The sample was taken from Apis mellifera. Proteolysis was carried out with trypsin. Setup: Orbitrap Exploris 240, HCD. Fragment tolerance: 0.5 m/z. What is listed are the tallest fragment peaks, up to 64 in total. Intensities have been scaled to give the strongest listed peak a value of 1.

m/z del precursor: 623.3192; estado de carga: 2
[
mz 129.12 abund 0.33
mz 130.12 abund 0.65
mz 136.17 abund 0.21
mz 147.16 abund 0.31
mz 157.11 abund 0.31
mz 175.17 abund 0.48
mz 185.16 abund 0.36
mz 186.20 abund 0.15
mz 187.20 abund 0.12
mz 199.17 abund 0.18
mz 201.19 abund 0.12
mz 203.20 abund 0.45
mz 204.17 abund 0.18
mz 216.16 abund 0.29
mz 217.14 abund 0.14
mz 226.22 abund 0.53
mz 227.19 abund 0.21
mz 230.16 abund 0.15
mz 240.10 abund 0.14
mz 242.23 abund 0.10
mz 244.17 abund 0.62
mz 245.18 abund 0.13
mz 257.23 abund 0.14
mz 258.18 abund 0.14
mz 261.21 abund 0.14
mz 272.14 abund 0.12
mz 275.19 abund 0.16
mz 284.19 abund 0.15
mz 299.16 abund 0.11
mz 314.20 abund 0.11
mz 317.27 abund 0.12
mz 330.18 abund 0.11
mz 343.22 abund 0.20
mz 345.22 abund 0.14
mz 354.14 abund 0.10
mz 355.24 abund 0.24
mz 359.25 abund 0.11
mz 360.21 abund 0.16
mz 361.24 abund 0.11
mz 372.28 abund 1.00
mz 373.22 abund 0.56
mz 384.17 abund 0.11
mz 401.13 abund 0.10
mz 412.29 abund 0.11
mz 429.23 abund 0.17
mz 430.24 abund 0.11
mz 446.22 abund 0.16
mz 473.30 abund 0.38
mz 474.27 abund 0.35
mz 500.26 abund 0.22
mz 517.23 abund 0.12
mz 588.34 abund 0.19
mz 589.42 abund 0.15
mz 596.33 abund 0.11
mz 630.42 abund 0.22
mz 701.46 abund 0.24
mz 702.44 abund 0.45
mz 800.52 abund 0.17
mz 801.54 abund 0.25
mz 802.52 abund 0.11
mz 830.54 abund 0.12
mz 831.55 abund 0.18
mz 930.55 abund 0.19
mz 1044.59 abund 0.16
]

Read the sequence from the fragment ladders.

The 2+ precursor at m/z 623.3192 corresponds to a neutral mass of 1244.624 Da.

Take water plus a proton (19.018) as the start and read the y series from the C-terminus:
y1 147.16: +128.14 = K/Q
y2 275.19: +128.03 = K/Q
y3 372.28: +97.09 = P
y4 473.30: +101.02 = T
y5 588.34: +115.04 = D
y6 701.46: +113.12 = L/I
y7 800.52: +99.06 = V
The gap from the last y ion to the whole peptide (MH+) is 445.11, which corresponds to residues not identified by this step

For the b series, read from the N-terminus and start from a proton (1.007):
b2 203.20: +202.19 = a gap (could be A + M, or C + V, or D + S, or T + T, in either order)
b3 317.27: +114.07 = N
b4 446.22: +128.95 = E

Partial sequence: [gap 202.19]NEVLDTP(K/Q)(K/Q). Any L could be I.

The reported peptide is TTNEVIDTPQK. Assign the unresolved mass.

TT accounts for the 202.19 gap (calc. 202.095).
Whole peptide: calculated 1244.625 Da, measured 1244.624.

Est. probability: 99%
Matched peaks: 129.12 is y1-H2O, 130.12 is y1-NH3, 147.16 is y1, 175.17 is a2, 185.16 is b2-H2O, 203.20 is b2, 257.23 is y2-H2O, 275.19 is y2, 299.16 is b3-H2O, 317.27 is b3, 355.24 is y3-NH3, 372.28 is y3, 429.23 is b4-NH3, 446.22 is b4, 473.30 is y4, 588.34 is y5, 630.42 is a6, 701.46 is y6, 800.52 is y7